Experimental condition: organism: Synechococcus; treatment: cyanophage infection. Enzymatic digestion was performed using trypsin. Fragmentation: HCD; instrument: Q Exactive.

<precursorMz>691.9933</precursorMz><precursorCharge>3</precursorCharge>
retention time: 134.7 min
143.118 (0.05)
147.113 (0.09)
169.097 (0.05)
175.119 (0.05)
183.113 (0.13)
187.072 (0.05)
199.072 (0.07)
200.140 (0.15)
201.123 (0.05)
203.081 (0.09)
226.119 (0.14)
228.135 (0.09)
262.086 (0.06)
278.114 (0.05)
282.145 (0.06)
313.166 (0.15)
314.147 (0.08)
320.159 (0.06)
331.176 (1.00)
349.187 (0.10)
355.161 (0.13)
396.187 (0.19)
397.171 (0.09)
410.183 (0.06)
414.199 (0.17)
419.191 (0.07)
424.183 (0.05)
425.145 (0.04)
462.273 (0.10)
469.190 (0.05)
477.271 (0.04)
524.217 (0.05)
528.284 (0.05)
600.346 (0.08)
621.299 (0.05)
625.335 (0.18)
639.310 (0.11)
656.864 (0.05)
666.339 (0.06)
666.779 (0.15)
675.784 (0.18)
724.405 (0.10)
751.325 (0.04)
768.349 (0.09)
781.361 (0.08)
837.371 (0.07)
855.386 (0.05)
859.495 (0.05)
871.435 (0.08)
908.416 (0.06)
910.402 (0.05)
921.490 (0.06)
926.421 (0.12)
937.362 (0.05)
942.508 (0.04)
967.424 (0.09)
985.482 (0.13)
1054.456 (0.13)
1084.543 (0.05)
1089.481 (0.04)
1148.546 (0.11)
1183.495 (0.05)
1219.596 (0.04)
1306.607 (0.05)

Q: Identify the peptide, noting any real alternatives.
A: QVADPQESAYNM[Oxidation]VYLW[Oxidation]K (confidence 90%)

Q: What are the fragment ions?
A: 147.113 y1 | 349.187 y2 | 462.273 y3 | 625.335 y4 | 724.405 y5 | 871.435 y6 | 985.482 y7 | 1148.546 y8 | 1219.596 y9 | 1306.607 y10 | 228.135 b2 | 414.199 b4 | 639.310 b6 | 768.349 b7 | 855.386 b8 | 926.421 b9 | 1089.481 b10 | 331.176 y2-H2O | 921.490 y7-CH4SO | 1084.543 y8-CH4SO | 282.145 b3-NH3 | 396.187 b4-H2O | 397.171 b4-NH3 | 621.299 b6-H2O | 751.325 b7-NH3 | 837.371 b8-H2O | 908.416 b9-H2O | 200.140 a2 | 187.072 int AD | 226.119 int PQ | 262.086 int NM[Oxidation] | 278.114 int YN | 355.161 int PQE | 524.217 int YNM[Oxidation]V

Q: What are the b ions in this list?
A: b2, b4, b6, b7, b8, b9 and b10.

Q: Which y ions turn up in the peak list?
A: y1, y2, y3, y4, y5, y6, y7, y8, y9 and y10.

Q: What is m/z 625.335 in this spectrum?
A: The identity of the m/z 625.335 peak is y4: the last 4 residues (YLWK), charge 1+.

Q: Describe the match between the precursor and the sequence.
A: Since the calculated m/z is 691.9911, the error works out to +3.2 ppm.